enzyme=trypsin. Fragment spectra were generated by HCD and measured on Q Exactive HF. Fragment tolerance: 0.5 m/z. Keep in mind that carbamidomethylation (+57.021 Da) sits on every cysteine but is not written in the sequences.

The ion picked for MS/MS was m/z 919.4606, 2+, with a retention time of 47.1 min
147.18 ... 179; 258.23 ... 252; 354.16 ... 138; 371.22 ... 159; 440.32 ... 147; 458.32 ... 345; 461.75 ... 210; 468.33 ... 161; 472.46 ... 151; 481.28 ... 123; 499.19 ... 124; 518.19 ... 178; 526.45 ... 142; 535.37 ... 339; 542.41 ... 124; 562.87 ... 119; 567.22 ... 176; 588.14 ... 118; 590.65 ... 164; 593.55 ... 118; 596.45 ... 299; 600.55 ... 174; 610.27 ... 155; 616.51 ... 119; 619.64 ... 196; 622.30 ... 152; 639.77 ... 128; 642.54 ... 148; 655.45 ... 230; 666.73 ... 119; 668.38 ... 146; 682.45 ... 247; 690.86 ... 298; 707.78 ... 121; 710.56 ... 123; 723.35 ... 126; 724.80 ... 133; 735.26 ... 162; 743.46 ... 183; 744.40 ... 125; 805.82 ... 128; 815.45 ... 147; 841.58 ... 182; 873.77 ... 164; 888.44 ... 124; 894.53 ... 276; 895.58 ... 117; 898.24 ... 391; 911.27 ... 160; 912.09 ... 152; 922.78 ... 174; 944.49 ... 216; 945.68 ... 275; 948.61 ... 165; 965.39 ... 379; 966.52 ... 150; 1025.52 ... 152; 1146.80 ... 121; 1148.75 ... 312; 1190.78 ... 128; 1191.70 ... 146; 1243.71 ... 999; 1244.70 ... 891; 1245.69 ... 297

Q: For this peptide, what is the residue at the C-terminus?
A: Residue: lysine (K).

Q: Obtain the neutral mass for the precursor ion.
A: Mass (neutral) 1836.907 Da, computed as (m/z − 1.00728) × 2.

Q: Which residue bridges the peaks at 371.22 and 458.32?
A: With a residue mass of 87.03, serine (S) matches the gap of 87.10.

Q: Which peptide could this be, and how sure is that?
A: [+43.0058]-LTLSHPSDAPQIQEMK (0.90)

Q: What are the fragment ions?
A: y1 at 147.18, b2 at 258.23, b3 at 371.22, b4-H2O at 440.32, b4 at 458.32, y4 at 535.37, y12²⁺ at 690.86, y15²⁺ at 841.58, b8 at 894.53, b8 13C at 895.58, y8 at 944.49, b9 at 965.39, b9 13C at 966.52, b11 at 1190.78, y11 at 1243.71, y11 13C at 1244.70

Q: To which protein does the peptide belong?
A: Spectrin alpha chain, erythrocytic 1 (SPTA1, P02549), residues 330 to 345.

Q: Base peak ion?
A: What appears at m/z 1243.71 is y11, namely the last 11 residues (PSDAPQIQEMK), charge 1+.

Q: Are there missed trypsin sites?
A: Missed cleavages: none.